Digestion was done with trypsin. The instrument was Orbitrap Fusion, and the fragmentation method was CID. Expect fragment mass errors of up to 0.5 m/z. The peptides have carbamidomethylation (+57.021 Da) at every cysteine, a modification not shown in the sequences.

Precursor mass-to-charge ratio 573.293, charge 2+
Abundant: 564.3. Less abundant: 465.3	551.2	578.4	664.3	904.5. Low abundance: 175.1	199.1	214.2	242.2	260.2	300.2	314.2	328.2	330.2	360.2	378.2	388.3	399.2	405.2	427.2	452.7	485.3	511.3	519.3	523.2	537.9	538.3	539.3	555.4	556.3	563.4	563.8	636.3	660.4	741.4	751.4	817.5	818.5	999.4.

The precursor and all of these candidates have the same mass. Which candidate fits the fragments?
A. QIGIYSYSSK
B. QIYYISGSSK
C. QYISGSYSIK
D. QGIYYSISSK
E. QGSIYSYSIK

It's B: QIYYISGSSK.

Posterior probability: 99%
Peak identities: 378.2 y_4 | 465.3 y_5 | 578.4 y_6 | 741.4 y_7 | 904.5 y_8 | 452.7 y_8++ | 242.2 b_2 | 405.2 b_3 | 388.3 b_3-NH3 | 551.2 b_4-NH3 | 664.3 b_5-NH3 | 751.4 b_6-NH3 | 214.2 a_2 | 564.3 p-H2O++